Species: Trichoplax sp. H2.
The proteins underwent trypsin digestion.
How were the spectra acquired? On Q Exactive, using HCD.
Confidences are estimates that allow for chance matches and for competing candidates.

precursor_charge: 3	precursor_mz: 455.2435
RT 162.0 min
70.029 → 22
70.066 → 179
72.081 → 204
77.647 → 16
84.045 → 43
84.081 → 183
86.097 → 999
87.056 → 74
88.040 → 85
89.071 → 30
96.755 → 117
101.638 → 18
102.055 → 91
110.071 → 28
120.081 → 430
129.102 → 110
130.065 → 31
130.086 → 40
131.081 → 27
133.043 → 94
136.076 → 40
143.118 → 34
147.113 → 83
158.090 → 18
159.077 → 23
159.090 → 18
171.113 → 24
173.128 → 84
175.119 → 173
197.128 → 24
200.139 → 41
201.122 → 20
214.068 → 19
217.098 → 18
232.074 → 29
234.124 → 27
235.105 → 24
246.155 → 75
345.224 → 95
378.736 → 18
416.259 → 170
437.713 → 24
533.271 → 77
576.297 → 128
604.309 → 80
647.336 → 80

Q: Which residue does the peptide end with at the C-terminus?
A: That is arginine (R).

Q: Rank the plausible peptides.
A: {"KADAFALAC(+57.02)AVAR": "high"}

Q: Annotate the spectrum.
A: {"imm V": 72.081, "imm K-NH3": 84.081, "imm L/I": 86.097, "imm D": 88.040, "imm F": 120.081, "imm C(cam)": 133.043, "int. AV-CO": 143.118, "y1-NH3": 158.090, "int. AV": 171.113, "y1": 175.119, "b2": 200.139, "int. AC(+57.02)": 232.074, "y2": 246.155, "y3": 345.224, "y4": 416.259, "b5": 533.271, "y5": 576.297, "b6": 604.309, "y6": 647.336}

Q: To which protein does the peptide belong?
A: Cytosol aminopeptidase domain-containing protein (TRIADDRAFT_37059, B3RJ17, Trichoplax adhaerens), residues 120 to 132.

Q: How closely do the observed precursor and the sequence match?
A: m/z (calc) = 455.2432; error = +0.6 ppm.

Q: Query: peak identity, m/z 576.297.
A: The peak at m/z 576.297 is y5: the last 5 residues (CAVAR), charge 1+.

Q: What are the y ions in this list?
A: y1, y2, y3, y4, y5 and y6.